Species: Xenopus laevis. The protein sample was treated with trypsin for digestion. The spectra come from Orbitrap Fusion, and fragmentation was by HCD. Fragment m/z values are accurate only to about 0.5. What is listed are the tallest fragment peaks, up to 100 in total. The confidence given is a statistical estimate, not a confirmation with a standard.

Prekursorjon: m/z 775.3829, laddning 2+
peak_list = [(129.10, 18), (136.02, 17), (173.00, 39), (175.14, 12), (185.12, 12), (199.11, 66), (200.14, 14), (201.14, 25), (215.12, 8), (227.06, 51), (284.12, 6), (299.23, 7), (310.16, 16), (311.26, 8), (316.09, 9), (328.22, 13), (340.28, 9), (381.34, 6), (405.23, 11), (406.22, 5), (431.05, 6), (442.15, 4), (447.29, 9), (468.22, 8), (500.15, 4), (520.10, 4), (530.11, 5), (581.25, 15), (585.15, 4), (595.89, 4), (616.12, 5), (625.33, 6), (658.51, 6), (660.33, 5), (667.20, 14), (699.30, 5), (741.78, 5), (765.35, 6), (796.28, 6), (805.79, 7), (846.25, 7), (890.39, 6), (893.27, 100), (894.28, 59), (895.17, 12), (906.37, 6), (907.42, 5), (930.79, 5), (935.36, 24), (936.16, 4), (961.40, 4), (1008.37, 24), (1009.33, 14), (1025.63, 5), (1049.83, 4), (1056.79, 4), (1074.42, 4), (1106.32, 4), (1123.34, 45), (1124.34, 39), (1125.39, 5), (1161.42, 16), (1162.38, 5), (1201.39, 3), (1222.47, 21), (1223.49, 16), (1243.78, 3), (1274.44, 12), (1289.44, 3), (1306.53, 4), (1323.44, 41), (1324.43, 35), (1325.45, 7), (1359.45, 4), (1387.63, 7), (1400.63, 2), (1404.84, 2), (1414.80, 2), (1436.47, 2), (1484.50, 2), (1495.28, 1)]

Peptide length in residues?
13 residues long.

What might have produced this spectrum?
LITVDDPEFDMVR
Estimated confidence: near certain

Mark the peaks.
893.27 -> y7, 199.11 -> a2, 894.28 -> y7 iso1, 227.06 -> b2, 1123.34 -> y9, 1323.44 -> y11, 1124.34 -> y9 iso1, 1324.43 -> y11 iso1, 1008.37 -> y8, 1222.47 -> y10, 310.16 -> b3-H2O, 1223.49 -> y10 iso1, 667.20 -> y5, 1009.33 -> y8 iso1, 328.22 -> b3, 175.14 -> y1, 405.23 -> y3, 447.29 -> y7^2, 796.28 -> y6, 1306.53 -> y11-NH3, 1106.32 -> y9-NH3, 520.10 -> y4, 1436.47 -> y12